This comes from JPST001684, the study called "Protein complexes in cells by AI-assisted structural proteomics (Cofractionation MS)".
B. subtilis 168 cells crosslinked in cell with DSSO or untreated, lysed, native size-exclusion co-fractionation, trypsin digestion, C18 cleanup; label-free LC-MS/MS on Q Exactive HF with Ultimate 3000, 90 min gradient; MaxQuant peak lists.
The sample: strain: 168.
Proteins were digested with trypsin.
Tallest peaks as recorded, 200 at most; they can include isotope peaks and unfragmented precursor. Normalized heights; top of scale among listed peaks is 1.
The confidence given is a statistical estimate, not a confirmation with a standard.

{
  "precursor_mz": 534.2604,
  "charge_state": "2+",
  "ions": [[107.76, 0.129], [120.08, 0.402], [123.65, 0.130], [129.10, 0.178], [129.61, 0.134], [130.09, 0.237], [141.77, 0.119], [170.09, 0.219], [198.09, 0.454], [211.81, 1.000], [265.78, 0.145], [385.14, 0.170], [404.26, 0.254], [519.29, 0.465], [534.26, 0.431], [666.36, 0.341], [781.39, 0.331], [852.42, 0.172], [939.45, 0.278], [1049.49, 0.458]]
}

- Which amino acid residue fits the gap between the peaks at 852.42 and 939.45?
  The interval measures 87.03 and matches serine (S), residue mass 87.03.

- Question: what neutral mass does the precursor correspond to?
  The calculation (m/z − 1.00728) × 2 returns 1066.506 Da.

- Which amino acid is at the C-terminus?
  Lysine (K)

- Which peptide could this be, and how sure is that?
    QSADFDRTK, very high

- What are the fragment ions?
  {"120.08": "F immonium", "129.10": "y1-H2O", "130.09": "y1-NH3", "198.09": "b2-H2O", "385.14": "b4-NH3", "404.26": "y3", "519.29": "y4", "534.26": "precursor(2+)", "666.36": "y5", "781.39": "y6", "852.42": "y7", "939.45": "y8"}

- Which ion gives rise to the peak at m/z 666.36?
  The signal at m/z 666.36 corresponds to y5, namely the last 5 residues (FDRTK), charge 1+.

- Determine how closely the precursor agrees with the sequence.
  Using the theoretical m/z of 534.2594, one obtains an error of +1.8 ppm.

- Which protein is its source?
  Ribose import binding protein RbsB (rbsB, P36949), residues 195 to 203.